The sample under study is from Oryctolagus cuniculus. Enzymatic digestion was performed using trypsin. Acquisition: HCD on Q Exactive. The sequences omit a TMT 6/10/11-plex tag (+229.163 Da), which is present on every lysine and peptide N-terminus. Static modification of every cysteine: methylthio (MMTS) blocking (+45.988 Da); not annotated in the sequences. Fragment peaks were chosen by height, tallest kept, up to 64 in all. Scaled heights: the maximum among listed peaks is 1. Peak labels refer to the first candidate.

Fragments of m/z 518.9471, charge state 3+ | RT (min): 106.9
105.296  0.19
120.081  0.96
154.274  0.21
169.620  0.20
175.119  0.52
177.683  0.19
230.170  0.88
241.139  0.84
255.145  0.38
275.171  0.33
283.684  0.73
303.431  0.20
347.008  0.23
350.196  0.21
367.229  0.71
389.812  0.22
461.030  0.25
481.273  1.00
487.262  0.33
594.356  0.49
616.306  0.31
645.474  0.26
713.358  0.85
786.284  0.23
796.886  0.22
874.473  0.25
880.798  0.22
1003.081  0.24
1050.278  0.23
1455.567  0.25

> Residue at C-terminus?
The residue is arginine (R).

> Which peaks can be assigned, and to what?
175.119 y1 | 487.262 y4 | 616.306 y5 | 713.358 y6 | 367.229 b1 | 481.273 b2 | 241.139 b2²⁺ | 594.356 b3 | 255.145 y2-NH3 | 120.081 Imm-F | 230.170 whole tag

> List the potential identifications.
{"HNIFTPETNPR": "99%"}

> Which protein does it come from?
Plasminogen (PLG, G1U9Q9), residues 513 to 523.

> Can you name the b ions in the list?
b1, b2 and b3.

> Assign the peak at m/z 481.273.
At m/z 481.273 the ion is b2, which denotes the first 2 residues (HN), charge 1+.

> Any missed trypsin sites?
No missed cleavages.